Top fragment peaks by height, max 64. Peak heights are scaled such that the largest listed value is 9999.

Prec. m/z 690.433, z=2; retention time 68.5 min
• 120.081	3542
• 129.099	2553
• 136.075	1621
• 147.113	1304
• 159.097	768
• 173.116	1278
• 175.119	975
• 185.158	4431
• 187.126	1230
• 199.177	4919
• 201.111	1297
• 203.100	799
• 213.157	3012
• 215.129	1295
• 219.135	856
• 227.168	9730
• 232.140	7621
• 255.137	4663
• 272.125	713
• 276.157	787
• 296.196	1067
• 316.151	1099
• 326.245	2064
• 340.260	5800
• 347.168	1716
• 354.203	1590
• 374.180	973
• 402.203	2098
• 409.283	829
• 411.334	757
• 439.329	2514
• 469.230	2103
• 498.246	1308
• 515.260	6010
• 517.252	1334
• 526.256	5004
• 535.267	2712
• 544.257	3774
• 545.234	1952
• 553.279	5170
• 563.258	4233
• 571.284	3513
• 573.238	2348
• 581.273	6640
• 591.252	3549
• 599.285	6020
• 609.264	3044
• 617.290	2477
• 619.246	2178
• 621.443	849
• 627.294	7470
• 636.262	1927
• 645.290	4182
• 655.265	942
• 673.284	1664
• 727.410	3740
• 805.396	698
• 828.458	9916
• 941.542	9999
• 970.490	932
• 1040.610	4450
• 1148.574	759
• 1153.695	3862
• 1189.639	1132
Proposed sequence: IILVLTVLPAN[Deamidated]GR (99%)
Monoisotopic mass: 1378.8548 Da | Share of listed intensity explained: 31% | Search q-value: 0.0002 | Measured neutral mass: 1378.851 Da
Marked peaks: y1 at 175.119 | y2 at 232.140 | internal ILV at 326.245 | b3 at 340.260 | y3 at 347.168 | a4 at 411.334 | b4 at 439.329 | y5 at 515.260 | y7 at 727.410 | y8 at 828.458 | y9 at 941.542 | y10 at 1040.610 | y11 at 1153.695

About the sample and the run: Enzyme used for proteolysis: trypsin.